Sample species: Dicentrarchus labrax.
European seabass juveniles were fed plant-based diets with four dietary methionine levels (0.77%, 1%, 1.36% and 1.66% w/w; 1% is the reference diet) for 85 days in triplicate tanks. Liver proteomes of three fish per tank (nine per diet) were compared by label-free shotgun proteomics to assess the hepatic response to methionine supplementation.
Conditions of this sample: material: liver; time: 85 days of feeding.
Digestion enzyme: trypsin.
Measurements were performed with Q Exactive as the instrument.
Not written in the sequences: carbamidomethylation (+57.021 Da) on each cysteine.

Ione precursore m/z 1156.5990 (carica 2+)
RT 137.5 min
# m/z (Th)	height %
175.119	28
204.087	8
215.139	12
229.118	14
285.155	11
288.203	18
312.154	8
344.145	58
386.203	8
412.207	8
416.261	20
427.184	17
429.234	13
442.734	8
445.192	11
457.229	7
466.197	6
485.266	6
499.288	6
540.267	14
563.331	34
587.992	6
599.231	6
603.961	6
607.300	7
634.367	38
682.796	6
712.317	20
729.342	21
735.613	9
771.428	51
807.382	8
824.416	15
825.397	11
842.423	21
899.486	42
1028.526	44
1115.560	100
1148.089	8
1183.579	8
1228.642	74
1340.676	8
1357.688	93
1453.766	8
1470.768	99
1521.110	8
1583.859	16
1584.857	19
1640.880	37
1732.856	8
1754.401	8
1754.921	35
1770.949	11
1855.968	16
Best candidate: IDDLTNGLLELSEQHAFQLR 99%
Elemental formula: C101H162N28O34 | Calculated mass: 2311.1808 Da | Mass error: +1.1 ppm | Order not shown by the fragments: I1-D2
Matched peaks: y9 1115.56, y12 1470.77, y11 1357.69, y10 1228.64, b3 344.15, y6 771.43, y8 1028.53, y7 899.49, y5 634.37, y14 1640.88, y15 1754.92, y4 563.33, y1 175.12, b7 729.34, b8 842.42, b7-NH3 712.32, y3 416.26, y13 M+1 1584.86, y2 288.20, y16 1855.97, y13 1583.86, b8-H2O 824.42, b2 229.12, b5-H2O 540.27, a4 429.23, int. LT 215.14, int. NGL 285.16, int. DDLT 445.19, b8-NH3 825.40, precursor-NH3²⁺ 1148.09, int. LTNG 386.20, b4 457.23